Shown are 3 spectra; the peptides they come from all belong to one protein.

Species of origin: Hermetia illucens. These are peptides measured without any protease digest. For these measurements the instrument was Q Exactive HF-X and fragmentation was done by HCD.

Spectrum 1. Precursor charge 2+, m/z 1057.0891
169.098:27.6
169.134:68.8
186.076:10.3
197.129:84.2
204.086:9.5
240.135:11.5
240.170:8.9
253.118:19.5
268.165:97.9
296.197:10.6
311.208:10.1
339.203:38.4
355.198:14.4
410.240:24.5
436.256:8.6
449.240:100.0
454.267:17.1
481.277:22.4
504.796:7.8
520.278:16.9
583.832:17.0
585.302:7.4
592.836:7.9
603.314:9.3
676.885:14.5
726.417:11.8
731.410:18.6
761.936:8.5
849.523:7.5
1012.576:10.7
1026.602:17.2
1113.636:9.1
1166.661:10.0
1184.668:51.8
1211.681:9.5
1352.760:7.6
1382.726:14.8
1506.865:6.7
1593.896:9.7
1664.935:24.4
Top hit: SAPVVKPVAYTAPAVAAAPVAY
Estimated confidence: 99%
Alternative assignments: none close
Matched peaks: 169.10 int. AP | 169.13 int. PV-CO | 197.13 int. PV | 240.14 int. APA | 253.12 y2 | 268.17 int. APV | 296.20 int. PVV | 339.20 int. APAV | 355.20 b4 | 410.24 int. PAVAA | 436.26 b5-H2O | 449.24 y4 | 454.27 b5 | 481.28 int. PAVAAA | 520.28 y5 | 583.83 b12-H2O^2+ | 592.84 b12^2+ | 603.31 int. PVAYTA | 676.89 b14^2+ | 726.42 b15^2+ | 761.94 b16^2+ | 849.52 b9 | 1012.58 b10 | 1113.64 b11 | 1166.66 b12-H2O | 1184.67 b12 | 1352.76 b14 | 1593.90 b17 | 1664.94 b18

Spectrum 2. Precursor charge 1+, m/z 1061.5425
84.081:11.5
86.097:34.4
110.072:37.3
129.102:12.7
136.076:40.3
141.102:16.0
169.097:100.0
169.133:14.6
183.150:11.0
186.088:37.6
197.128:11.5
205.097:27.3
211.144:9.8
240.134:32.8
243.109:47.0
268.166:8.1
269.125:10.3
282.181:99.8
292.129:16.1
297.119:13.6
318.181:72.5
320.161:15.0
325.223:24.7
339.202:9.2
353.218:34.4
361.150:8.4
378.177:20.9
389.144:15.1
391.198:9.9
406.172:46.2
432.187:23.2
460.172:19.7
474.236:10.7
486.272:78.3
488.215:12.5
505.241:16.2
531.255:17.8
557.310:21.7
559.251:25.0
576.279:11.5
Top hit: NAGYVAPALW
Estimated confidence: 99%
Alternative assignments: none close
Matched peaks: 86.10 L/I immonium | 136.08 Y immonium | 141.10 int. AP-CO | 169.10 int. AP | 186.09 b2 | 205.10 y1 | 240.13 int. APA | 243.11 b3 | 268.17 int. VAP | 282.18 int. PAL | 292.13 int. AGY | 318.18 y2 | 320.16 int. GYV | 339.20 int. VAPA | 353.22 int. APAL | 378.18 a4 | 391.20 int. AGYV | 406.17 b4 | 486.27 y4 | 488.22 b5-NH3 | 505.24 b5 | 557.31 y5 | 559.25 b6-NH3 | 576.28 b6

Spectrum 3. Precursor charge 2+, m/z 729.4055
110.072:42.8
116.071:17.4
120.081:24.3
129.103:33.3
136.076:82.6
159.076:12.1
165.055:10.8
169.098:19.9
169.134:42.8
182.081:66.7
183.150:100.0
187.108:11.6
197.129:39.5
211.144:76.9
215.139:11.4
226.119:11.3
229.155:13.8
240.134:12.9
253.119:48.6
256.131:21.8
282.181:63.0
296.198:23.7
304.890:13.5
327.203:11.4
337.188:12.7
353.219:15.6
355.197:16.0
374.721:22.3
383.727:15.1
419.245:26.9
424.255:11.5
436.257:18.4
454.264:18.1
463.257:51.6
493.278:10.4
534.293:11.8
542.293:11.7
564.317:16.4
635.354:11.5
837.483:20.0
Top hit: SAPVVGAAVTAAPIAY
Estimated confidence: 99%
Alternative assignments: none close
Matched peaks: 136.08 Y immonium | 159.08 b2 | 182.08 y1 | 240.13 int. AAP | 253.12 y2 | 256.13 b3 | 282.18 int. API | 296.20 int. PVV | 327.20 a4 | 337.19 b4-H2O | 353.22 int. PVVG | 355.20 b4 | 424.26 int. PVVGA | 436.26 b5-H2O | 454.26 b5 | 463.26 y4 | 493.28 b6-H2O | 534.29 y5 | 564.32 b7-H2O | 635.35 b8-H2O

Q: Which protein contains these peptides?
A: Cuticle protein 16.5 (HERILL_LOCUS4055, A0A7R8UHZ7).

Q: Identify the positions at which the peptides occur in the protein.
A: SAPVVGAAVTAAPIAY (27-42), SAPVVKPVAYTAPAVAAAPVAY (55-76), NAGYVAPALW (117-126).

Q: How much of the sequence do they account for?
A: The peptides cover 48 of the 132 residues, i.e. 36%.